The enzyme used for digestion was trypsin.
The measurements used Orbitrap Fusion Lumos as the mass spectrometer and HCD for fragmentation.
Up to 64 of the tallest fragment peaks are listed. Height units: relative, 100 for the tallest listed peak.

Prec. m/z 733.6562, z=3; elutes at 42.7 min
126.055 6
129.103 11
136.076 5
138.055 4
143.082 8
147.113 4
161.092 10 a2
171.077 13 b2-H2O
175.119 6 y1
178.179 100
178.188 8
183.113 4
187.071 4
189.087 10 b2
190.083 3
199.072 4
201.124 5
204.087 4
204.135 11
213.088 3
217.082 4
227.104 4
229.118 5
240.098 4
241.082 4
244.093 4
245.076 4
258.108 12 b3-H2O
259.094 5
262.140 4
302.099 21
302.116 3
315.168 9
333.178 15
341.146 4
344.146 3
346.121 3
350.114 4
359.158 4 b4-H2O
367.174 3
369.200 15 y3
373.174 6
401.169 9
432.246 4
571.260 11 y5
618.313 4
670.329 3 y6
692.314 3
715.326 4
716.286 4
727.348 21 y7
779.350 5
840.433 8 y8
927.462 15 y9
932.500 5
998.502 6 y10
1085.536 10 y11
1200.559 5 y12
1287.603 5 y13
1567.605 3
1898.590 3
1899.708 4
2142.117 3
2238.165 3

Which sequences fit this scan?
{"STSTSTSMESDSASLGVSDHGR": 0.99}

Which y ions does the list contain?
y1, y3, y5, y6, y7, y8, y9, y10, y11, y12 and y13.

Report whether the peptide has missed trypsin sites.
Missed sites: 0.

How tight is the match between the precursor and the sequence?
Theoretical m/z 733.6537; mass error +3.4 ppm.